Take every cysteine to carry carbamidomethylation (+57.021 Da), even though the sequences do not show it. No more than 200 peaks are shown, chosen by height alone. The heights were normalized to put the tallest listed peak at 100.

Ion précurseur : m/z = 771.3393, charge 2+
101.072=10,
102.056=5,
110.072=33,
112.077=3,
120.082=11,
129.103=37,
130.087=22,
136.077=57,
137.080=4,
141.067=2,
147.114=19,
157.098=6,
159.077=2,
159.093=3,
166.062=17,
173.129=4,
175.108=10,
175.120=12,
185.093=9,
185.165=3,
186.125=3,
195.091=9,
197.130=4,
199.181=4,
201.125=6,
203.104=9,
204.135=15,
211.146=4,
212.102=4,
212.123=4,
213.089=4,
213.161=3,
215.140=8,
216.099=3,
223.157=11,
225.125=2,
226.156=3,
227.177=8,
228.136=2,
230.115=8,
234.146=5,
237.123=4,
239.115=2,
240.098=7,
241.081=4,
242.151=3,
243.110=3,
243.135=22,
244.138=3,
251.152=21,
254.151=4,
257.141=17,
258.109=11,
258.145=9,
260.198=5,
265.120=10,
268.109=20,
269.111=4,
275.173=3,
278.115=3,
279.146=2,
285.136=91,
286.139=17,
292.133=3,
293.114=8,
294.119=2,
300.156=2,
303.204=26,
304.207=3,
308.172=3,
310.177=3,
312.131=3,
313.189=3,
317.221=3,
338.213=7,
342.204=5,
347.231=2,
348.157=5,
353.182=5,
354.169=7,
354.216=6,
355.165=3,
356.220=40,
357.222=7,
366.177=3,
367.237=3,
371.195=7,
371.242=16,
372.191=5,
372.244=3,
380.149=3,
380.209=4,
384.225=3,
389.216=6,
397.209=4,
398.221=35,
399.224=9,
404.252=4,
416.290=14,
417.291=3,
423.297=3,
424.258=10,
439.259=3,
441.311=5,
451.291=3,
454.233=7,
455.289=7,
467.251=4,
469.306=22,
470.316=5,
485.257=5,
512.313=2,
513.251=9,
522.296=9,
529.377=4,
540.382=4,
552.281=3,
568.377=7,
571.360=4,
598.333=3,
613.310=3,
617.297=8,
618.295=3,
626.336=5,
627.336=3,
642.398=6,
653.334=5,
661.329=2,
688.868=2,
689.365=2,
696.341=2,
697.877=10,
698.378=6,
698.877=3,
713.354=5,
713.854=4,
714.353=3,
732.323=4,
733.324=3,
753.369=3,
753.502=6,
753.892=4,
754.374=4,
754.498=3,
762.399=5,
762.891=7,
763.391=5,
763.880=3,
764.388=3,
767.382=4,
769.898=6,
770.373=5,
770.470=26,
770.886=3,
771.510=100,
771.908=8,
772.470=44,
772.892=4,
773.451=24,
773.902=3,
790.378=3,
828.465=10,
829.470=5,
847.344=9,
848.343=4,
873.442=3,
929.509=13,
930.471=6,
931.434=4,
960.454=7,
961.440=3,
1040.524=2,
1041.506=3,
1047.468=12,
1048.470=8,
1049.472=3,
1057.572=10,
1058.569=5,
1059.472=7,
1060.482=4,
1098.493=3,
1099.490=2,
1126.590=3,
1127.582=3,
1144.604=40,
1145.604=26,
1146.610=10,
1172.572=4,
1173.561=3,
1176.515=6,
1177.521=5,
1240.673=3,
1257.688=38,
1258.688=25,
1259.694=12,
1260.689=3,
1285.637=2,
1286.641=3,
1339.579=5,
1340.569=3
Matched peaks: 136.08 Y immonium; 129.10 y1-H2O; 130.09 y1-NH3; 147.11 y1; 1047.47 y9; 175.11 a2; 203.10 b2; 185.09 b2-H2O; 617.30 y5; 1048.47 y9 13C; 454.23 y4; 1176.52 y10; 348.16 b3-H2O; 1339.58 y11; 102.06 E immonium; 1177.52 y10 13C; 732.32 y6; 137.08 Y immonium 13C; 397.21 y3; 310.18 y2; 1049.47 y9 13C2; 733.32 y6 13C
Peptide: TTYESIDDYGSYK (secure)
Calculated monoisotopic mass: 1540.6569 Da; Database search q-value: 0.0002; Observed mass: 1540.664 Da; Order not shown by the fragments: S5-D7
Another precursor seems to contribute: FHLSQTGEASIPVR [z=2] - 175.12 y1; 285.14 b2; 371.24 y3; 398.22 b3; 485.26 b4; 571.36 y5; 613.31 b5; 642.40 y6; 828.47 y8; 929.51 y9; 1057.57 y10; 1144.60 y11; 1257.69 y12

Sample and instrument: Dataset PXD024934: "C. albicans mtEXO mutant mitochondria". The biological material was derived from Candida albicans. Conditions of this sample: material: isolated mitochondria; extract: FASP trypsin digest. Digest: trypsin. Fragmentation was carried out by HCD, with LTQ Orbitrap Elite as the instrument.